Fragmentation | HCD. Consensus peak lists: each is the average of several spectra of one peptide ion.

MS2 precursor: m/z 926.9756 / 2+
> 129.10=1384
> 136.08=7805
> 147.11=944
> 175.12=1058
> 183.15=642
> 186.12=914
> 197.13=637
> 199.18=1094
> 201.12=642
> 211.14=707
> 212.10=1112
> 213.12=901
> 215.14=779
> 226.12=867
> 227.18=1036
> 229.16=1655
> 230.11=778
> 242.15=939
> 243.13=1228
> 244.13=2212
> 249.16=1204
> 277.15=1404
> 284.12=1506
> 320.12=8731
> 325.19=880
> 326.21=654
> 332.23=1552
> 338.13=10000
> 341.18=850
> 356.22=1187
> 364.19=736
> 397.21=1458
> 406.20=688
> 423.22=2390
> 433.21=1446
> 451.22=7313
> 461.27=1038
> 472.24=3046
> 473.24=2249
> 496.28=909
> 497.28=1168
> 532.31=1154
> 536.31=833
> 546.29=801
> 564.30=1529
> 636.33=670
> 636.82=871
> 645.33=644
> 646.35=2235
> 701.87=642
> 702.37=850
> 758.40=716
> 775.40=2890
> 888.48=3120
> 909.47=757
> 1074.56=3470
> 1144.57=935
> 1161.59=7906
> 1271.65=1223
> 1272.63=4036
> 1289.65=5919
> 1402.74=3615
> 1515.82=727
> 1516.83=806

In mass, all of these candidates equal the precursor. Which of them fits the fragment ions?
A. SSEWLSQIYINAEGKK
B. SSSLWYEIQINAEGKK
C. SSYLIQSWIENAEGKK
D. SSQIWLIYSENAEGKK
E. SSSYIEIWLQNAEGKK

Which one? C, SSYLIQSWIENAEGKK.

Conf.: 0.99
Peak assignments: y1-H2O = 129.10; imm. Y = 136.08; y1 = 147.11; internal GK = 186.12; internal LI-CO = 199.18; internal IE-CO = 215.14; internal LI = 227.18; internal IQ = 242.15; internal IE = 243.13; internal YL-CO = 249.16; internal YL = 277.15; b3-H2O = 320.12; y3 = 332.23; b3 = 338.13; internal SYL = 364.19; a4 = 423.22; b4-H2O = 433.21; b4 = 451.22; y4 = 461.27; y5 = 532.31; a5 = 536.31; b5-H2O = 546.29; b5 = 564.30; y11-H2O++ = 636.33; y11-NH3++ = 636.82; y11++ = 645.33; y6 = 646.35; y12++ = 701.87; y12++ isotope = 702.37; y7 = 775.40; y8 = 888.48; y9 = 1074.56; y10-NH3 = 1144.57; y10 = 1161.59; y11-H2O = 1271.65; y11-NH3 = 1272.63; y11 = 1289.65; y12 = 1402.74; y13 = 1515.82; y13 isotope = 1516.83